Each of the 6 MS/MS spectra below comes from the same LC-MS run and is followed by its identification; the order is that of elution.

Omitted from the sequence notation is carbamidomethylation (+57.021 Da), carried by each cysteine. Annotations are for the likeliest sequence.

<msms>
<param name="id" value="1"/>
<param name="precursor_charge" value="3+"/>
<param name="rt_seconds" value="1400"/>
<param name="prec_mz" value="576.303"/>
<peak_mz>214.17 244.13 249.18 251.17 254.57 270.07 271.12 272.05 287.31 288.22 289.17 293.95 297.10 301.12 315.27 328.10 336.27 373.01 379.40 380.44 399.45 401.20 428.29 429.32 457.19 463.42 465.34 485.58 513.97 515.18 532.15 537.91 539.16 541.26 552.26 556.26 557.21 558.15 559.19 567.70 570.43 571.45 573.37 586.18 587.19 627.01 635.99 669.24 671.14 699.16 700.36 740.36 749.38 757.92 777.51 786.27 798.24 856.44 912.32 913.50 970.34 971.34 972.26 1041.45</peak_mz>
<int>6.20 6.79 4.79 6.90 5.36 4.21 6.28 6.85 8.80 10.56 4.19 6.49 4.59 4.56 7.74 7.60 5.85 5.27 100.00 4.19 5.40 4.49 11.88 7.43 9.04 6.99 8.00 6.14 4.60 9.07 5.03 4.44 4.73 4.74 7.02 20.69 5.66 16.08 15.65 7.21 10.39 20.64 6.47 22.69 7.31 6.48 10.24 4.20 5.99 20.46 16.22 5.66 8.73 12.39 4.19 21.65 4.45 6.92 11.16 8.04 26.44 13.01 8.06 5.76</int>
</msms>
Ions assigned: 573.37 = y4 | 287.31 = y4++ | 379.40 = y6++ | 465.34 = y8++ | 515.18 = y9++ | 571.45 = y10++ | 635.99 = y11++ | 214.17 = b2 | 328.10 = b3 | 457.19 = b4 | 586.18 = b5 | 798.24 = b7 | 970.34 = b9 | 1041.45 = b10 | 556.26 = y4-NH3 | 740.36 = y6-NH3 | 558.15 = a5 | 699.16 = b6 or b13++ | 570.43 = precursor-H2O+++ | 557.21 = y4-NH3 iso1 | 587.19 = b5 iso1 | 971.34 = b9 iso1
Candidates, best first:
1) GRNEEIVGDAIQNRR	99%
Modified residues: none
Theoretical neutral mass: 1725.8870 Da
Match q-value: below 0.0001
Observed mass: 1725.887 Da

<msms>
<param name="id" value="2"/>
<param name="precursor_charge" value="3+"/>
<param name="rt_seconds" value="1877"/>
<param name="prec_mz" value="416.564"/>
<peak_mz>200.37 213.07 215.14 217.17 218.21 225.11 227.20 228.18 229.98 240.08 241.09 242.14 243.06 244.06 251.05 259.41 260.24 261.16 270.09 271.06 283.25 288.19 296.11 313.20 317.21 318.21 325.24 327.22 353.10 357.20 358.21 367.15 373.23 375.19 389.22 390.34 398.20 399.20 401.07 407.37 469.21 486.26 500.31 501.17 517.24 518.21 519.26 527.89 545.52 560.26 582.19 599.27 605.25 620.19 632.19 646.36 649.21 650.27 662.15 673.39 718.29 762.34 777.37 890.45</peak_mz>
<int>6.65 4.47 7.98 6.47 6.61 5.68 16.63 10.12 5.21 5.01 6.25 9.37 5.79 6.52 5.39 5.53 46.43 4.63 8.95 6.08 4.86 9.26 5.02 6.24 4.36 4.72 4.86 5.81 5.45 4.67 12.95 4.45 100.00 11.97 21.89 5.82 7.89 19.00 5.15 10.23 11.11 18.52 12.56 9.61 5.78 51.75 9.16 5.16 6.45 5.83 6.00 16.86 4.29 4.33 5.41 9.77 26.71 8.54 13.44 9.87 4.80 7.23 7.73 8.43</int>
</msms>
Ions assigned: 288.19 = y2 | 389.22 = y3 | 518.21 = y4 | 649.21 = y5 | 325.24 = y5++ | 762.34 = y6 | 890.45 = y7 | 560.26 = y10++ | 358.21 = b4 | 486.26 = b5 | 599.27 = b6 | 500.31 = y4-H2O | 469.21 = b5-NH3 | 270.09 = b3-NH3 or y2-H2O | 390.34 = y3 iso1 | 519.26 = y4 iso1 | 650.27 = y5 iso1
Candidates, best first:
1) KSAAQLMETIR	99%
Modified residues: none
Theoretical neutral mass: 1246.6704 Da
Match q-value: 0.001
Observed mass: 1246.670 Da

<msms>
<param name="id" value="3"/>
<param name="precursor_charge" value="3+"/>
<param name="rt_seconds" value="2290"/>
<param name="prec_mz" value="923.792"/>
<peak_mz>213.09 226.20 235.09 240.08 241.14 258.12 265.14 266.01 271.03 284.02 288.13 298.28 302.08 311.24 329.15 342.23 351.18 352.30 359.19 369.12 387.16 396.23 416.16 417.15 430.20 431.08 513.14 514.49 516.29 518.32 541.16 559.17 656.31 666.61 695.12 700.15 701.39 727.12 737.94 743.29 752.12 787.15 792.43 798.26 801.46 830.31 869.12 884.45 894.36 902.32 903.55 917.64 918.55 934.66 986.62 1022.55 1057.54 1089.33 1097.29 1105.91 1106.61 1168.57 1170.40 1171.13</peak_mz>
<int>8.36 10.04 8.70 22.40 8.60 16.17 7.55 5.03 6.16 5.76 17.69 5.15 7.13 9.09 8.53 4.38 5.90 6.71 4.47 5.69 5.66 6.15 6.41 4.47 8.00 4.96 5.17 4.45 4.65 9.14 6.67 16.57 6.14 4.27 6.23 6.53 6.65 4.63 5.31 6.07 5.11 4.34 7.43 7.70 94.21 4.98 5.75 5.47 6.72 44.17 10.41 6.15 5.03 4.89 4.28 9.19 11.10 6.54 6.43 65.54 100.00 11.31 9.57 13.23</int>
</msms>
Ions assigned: 288.13 = y2 | 518.32 = y4 | 902.32 = y8 | 801.46 = y14++ | 894.36 = y16++ | 986.62 = y18++ | 1057.54 = y20++ | 1105.91 = y21++ | 1170.40 = y22++ | 258.12 = b2 | 359.19 = b3 | 430.20 = b4 | 559.17 = b5 | 656.31 = b6 | 329.15 = b6++ | 1168.57 = b12 | 934.66 = b18++ | 884.45 = y8-H2O | 240.08 = b2-H2O
Candidates, best first:
1) KETAEPAAAIADVREEADSPAETELR	99%
Modified residues: none
Theoretical neutral mass: 2768.3464 Da
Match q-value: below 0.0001
Observed mass: 2768.354 Da

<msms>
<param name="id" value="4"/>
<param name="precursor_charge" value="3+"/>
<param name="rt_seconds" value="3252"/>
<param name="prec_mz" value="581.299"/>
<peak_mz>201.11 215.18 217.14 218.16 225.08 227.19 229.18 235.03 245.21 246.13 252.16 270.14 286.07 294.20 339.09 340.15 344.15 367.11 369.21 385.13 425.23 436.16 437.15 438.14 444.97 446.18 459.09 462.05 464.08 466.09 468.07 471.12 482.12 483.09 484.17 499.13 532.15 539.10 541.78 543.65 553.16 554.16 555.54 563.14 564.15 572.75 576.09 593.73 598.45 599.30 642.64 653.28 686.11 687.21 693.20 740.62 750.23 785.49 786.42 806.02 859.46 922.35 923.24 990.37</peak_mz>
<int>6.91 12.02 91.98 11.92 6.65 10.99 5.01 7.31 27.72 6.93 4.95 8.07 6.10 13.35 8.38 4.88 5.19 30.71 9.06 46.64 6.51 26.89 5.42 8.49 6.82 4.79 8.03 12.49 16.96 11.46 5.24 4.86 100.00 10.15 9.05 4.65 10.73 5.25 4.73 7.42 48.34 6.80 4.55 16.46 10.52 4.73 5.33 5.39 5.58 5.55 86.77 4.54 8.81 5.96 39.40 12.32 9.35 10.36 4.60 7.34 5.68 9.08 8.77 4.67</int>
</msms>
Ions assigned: 294.20 = y2 | 425.23 = y3 | 270.14 = y4++ | 785.49 = y6 | 922.35 = y7 | 462.05 = y7++ | 642.64 = y10++ | 693.20 = y11++ | 806.02 = y13++ | 245.21 = b2 | 740.62 = y12-H2O++ | 227.19 = b2-H2O | 217.14 = a2 | 786.42 = y6 iso1
Candidates, best first:
1) MLLTPTYHVFNMFK	99%
Modified residues: none
Theoretical neutral mass: 1740.8732 Da
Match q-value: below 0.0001
Observed mass: 1740.875 Da

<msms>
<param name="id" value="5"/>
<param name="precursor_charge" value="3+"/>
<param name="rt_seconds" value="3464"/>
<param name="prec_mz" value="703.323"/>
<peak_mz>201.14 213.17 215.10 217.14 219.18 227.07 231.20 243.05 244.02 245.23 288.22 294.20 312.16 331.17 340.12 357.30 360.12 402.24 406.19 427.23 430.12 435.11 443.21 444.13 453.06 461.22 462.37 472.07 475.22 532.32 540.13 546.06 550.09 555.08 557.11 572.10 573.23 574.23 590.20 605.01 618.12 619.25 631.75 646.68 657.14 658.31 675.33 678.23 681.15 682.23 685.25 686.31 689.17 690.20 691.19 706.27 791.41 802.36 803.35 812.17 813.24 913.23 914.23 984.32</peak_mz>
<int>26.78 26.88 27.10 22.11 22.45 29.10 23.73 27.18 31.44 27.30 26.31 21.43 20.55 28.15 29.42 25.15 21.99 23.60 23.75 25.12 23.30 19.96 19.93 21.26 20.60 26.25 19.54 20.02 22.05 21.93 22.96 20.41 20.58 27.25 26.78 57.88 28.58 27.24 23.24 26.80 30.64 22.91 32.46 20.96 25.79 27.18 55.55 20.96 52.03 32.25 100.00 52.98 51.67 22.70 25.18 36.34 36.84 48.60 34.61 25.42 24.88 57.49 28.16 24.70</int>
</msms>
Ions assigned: 294.20 = y2 | 550.09 = y4 | 681.15 = y5 | 812.17 = y6 | 913.23 = y7 | 984.32 = y8 | 435.11 = b4 | 678.23 = b6 | 791.41 = b7 | 546.06 = b5-NH3 | 914.23 = y7 iso1
Candidates, best first:
1) STM(ox)VQDIGEFATMMQQFK	90%
Modified residues: oxidation on M3
Theoretical neutral mass: 2106.9424 Da
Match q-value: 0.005
Observed mass: 2106.947 Da

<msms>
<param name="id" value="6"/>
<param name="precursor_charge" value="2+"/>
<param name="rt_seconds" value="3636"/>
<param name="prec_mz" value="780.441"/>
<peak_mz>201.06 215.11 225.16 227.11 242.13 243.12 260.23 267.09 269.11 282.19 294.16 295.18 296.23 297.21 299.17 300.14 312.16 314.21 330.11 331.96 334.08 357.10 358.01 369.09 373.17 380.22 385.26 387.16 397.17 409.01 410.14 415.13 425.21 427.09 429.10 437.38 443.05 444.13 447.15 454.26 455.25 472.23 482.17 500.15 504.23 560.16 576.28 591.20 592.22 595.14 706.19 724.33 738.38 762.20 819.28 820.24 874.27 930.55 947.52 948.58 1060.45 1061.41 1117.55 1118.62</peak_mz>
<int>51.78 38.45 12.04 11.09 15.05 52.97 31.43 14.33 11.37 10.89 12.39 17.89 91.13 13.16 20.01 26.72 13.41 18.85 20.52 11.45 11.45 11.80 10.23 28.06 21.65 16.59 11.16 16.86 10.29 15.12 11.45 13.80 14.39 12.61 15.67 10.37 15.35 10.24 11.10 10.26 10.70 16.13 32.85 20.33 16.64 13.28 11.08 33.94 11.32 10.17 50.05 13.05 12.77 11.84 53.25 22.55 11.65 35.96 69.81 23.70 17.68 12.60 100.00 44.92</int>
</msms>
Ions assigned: 260.23 = y2 | 373.17 = y3 | 504.23 = y4 | 591.20 = y5 | 706.19 = y6 | 819.28 = y7 | 947.52 = y8 | 1060.45 = y9 | 1117.55 = y10 | 201.06 = b2 | 314.21 = b3 | 443.05 = b4 | 500.15 = b5 | 242.13 = y2-H2O | 296.23 = b3-H2O | 425.21 = b4-H2O | 482.17 = b5-H2O | 595.14 = b6-H2O | 415.13 = a4 | 472.23 = a5 | 724.33 = b7-NH3 or y13++ | 592.22 = y5 iso1 | 820.24 = y7 iso1 | 948.58 = y8 iso1 | 1061.41 = y9 iso1 | 1118.62 = y10 iso1
Candidates, best first:
1) LSLEGLQLDSMLLK	99%
Modified residues: none
Theoretical neutral mass: 1558.8640 Da
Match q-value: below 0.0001
Observed mass: 1558.867 Da

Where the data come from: Organism: Bacillus subtilis subsp. subtilis NCIB 3610 = ATCC 6051 = DSM 10. Time-resolved study of metabolic remodeling during pellicle biofilm development in Bacillus subtilis, combining metabolomics, transcriptomics and proteomics. Biofilm cells were sampled at time points from 8 to 32 hours of growth; these runs are proteomic analyses of late biofilm time points. Cell pellets lysed in 6 M guanidine HCl with heating, methanol precipitation, reduction/alkylation (TCEP/CAA) in urea, overnight trypsin digestion, Strata-X desalting; peptides analysed by nanoLC-MS/MS on Orbitrap instruments. Recorded for this sample: strain: NCIB 3610; material: pellicle biofilm cells; time: 32 h. Peptides were generated by digestion with trypsin. Acquired with HCD fragmentation. Fragments were measured at unit resolution, so match them within 0.5 m/z.